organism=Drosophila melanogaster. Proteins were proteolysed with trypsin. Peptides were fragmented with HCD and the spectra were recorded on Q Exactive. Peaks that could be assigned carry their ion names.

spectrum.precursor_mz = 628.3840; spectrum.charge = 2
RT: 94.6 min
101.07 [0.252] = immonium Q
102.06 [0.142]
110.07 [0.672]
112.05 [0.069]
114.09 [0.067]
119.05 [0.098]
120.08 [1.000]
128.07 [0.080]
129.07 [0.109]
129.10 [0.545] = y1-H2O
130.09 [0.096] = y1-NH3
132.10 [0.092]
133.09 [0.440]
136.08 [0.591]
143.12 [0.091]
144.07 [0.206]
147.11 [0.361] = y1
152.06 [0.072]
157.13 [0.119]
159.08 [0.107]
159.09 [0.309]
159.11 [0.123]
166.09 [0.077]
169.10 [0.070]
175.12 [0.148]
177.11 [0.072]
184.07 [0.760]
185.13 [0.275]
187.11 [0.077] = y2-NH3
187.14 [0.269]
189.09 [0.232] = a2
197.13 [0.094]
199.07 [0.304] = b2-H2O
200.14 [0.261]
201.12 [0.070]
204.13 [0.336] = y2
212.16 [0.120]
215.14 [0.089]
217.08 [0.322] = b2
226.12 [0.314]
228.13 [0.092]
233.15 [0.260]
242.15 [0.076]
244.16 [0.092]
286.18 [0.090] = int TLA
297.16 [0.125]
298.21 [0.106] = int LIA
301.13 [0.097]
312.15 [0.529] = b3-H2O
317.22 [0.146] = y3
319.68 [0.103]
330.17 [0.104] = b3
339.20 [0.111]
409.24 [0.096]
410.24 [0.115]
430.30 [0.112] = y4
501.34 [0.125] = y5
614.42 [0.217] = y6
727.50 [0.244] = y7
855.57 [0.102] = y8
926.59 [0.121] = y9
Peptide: DTLAQLIALLGK [near certain]
Elemental formula: C57H102N14O17; Mass error: -1.0 ppm; Matched intensity: 35%; Bonds covered: 10 of 11; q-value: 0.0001; Measured neutral mass: 1254.753 Da